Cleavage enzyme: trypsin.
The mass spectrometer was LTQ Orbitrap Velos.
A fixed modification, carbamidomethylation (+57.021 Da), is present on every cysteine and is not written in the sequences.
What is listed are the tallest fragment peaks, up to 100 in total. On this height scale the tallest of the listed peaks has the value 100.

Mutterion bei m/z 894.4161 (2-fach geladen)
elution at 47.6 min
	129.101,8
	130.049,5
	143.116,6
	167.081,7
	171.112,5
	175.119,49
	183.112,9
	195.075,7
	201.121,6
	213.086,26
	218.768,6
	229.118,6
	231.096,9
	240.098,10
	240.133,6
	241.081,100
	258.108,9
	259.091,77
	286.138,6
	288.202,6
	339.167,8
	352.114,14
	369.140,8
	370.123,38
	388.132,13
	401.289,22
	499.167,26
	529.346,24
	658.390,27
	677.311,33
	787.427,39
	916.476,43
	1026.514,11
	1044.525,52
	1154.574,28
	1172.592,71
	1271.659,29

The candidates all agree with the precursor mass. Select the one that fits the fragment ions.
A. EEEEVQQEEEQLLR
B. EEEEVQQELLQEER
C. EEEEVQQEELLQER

Candidate A: EEEEVQQEEEQLLR. Matched b and y ions: 12 for A, 8 for B and 9 for C.

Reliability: 0.99
Labelled peaks:
m/z 241.08: b2-18
m/z 259.09: b2
m/z 1172.59: y9
m/z 1044.53: y8
m/z 175.12: y1
m/z 916.48: y7
m/z 787.43: y6
m/z 370.12: b3-18
m/z 1271.66: y10
m/z 1154.57: y9-18
m/z 658.39: y5
m/z 499.17: b4-18
m/z 529.35: y4
m/z 401.29: y3
m/z 388.13: b3
m/z 1026.51: y8-18
m/z 240.10: int. QE-18
m/z 231.10: a2
m/z 258.11: int. QE
m/z 229.12: int. EV
m/z 288.20: y2
m/z 201.12: int. EV-28